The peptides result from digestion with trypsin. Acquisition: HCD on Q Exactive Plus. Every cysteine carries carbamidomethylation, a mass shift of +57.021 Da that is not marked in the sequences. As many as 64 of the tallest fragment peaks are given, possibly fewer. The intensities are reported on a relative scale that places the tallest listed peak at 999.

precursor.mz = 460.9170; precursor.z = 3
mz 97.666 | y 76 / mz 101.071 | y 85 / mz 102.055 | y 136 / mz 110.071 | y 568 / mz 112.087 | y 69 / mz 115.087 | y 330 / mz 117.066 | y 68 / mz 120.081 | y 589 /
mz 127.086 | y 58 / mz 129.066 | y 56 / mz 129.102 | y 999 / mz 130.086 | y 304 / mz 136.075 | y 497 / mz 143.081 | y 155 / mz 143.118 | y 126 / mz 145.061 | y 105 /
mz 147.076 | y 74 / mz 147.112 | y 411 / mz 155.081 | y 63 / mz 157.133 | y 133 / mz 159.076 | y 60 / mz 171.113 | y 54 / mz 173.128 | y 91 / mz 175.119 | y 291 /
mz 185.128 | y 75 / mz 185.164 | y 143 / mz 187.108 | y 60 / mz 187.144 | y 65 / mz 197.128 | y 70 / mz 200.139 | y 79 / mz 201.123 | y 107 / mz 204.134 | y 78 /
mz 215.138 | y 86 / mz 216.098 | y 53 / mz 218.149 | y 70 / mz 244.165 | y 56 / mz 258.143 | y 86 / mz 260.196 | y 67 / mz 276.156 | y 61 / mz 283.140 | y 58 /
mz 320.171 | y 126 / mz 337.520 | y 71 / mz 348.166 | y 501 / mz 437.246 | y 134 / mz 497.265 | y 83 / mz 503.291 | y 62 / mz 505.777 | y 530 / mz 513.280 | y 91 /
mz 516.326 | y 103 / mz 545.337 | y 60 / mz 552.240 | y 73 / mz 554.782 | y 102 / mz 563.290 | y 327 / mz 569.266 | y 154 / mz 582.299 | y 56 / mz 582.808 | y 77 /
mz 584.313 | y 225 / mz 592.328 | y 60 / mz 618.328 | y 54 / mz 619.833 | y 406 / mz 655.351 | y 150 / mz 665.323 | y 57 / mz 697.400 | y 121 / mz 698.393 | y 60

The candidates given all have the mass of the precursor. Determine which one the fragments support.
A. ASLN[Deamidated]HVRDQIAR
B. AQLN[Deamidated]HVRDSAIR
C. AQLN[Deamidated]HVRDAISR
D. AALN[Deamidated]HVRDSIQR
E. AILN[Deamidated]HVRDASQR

Option D.

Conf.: high
Fragment ions:
mz,ion
110.071,immonium H
505.777,y8²⁺
619.833,y10²⁺
115.087,a2
563.290,y9²⁺
175.119,y1
143.081,b2
655.351,y11²⁺
437.246,y7²⁺
554.782,y9-NH3²⁺
101.071,immonium Q
497.265,y8-NH3²⁺
112.087,immonium R-NH3
503.291,y4